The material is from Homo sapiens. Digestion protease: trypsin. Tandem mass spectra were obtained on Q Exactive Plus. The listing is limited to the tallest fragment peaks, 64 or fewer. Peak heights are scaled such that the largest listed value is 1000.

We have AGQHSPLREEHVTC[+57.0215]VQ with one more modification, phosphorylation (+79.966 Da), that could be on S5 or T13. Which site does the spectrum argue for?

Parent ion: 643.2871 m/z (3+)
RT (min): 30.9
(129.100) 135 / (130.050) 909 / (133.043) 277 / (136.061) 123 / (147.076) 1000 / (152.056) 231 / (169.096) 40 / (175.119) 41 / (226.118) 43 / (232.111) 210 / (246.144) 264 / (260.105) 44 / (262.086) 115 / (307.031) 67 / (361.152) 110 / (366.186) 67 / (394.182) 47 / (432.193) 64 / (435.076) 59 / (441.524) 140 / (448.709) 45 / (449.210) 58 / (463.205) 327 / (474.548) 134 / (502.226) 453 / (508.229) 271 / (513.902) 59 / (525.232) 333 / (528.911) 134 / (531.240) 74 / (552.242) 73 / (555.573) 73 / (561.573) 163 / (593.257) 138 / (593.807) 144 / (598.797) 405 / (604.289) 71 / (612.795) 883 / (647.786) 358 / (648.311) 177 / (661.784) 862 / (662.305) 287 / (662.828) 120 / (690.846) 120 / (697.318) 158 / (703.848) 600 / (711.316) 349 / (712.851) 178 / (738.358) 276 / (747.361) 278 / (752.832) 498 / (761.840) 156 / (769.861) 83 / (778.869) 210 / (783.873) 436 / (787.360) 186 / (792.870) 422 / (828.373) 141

The signal assigned to b10^2 at 593.257, b11^2 at 661.784 and b12^2 at 711.316 is compatible with S5 and not with T13. The modification is assigned to S5: AGQHS[+79.9663]PLREEHVTC[+57.0215]VQ.

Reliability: 99%
Peak labels: 130.050 (y1-17), 133.043 (imm C(cam)), 147.076 (y1), 232.111 (internal C[+57.0215]V-28), 246.144 (y2), 260.105 (internal C[+57.0215]V), 262.086 (internal TC[+57.0215]), 361.152 (internal VTC[+57.0215]), 366.186 (a4), 394.182 (b4), 463.205 (b5-98), 593.257 (b10^2), 612.795 (b11-98^2), 661.784 (b11^2), 711.316 (b12^2), 712.851 (b13-98^2), 752.832 (b13-18^2), 761.840 (b13^2), 792.870 (b14-98^2)